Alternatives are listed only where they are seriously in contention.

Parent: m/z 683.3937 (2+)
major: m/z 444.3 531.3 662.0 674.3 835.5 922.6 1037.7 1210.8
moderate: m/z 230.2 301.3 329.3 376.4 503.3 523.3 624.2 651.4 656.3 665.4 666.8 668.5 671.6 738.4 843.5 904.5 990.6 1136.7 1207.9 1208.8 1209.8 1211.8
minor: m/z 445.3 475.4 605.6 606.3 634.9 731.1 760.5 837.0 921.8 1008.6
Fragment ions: 376.4 [y1 +K(+229.16)], 523.3 [y2 +F], 624.2 [y3 +T], 738.4 [y5 +GG], 835.5 [y6 +P], 922.6 [y7 +S], 1037.7 [y8 +D], 329.3 [b1 +(+229.16)-V], 444.3 [b2 +D], 531.3 [b3 +S], 843.5 [b7], 990.6 [b8 +F], 606.3 [y3-H2O], 904.5 [y7-H2O], 301.3 [a1], 503.3 [a3], 674.3 [prec-H2O^2], 445.3 [b2 13C]
Best hit: (+229.16)-VDSPGGTFK(+229.16) (very strong)
Share of listed intensity explained: 64% | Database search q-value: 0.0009 | Protein's organism: Paratrimastix pyriformis | Residues the ladder does not order: none

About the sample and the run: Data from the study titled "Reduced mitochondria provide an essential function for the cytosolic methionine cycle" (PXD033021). This one is from Paratrimastix pyriformis. Recorded for this sample: material: cells; tmt channels: differential centrifugation subcellular fractions (LOPIT). Digestion was done with trypsin. The mass spectrometer used was Orbitrap Fusion, with CID as the fragmentation method. MS2 resolution: low (0.5 m/z tolerance).